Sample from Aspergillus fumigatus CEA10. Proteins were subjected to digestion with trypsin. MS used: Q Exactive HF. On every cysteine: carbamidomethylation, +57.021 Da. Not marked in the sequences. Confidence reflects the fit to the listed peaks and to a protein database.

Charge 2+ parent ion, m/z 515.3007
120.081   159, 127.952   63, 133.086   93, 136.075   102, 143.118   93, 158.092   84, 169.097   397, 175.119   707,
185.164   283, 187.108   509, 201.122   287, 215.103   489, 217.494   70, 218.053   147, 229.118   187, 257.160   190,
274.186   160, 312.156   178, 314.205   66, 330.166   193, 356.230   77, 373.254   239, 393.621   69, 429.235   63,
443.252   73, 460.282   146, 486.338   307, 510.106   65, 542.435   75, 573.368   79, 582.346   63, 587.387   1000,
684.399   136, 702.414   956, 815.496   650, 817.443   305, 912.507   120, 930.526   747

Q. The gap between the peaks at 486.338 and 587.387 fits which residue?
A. A gap of 101.049 fits threonine (T), residue mass 101.048.

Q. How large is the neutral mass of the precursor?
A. With 1.00728 as the proton mass, (m/z − 1.00728) × 2 = 1028.587 Da.

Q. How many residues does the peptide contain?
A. It has 9 residues.

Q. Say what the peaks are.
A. 175.12 (y1+ +R); 274.19 (y2+ +V); 373.25 (y3+ +V); 486.34 (y4+ +L); 587.39 (y5+ +T); 702.41 (y6+ +D); 815.50 (y7+ +L); 930.53 (y8+ +D); 215.10 (b2+ +VD); 158.09 (y1-NH3+); 257.16 (y2-NH3+); 356.23 (y3-NH3+); 684.40 (y6-H2O+); 912.51 (y8-H2O+); 187.11 (a2+); 201.12 (internal-DL-CO); 229.12 (internal-DL); 312.16 (internal-LDT-H2O); 314.21 (internal-TLV); 330.17 (internal-LDT); 429.24 (internal-DTLV); 443.25 (internal-LDTL)

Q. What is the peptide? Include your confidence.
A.
  VDLDTLVVR | 99%

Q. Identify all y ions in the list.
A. y1, y2, y3, y4, y5, y6, y7 and y8.

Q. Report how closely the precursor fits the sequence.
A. Theoretical m/z = 515.3006, thus error = +0.2 ppm.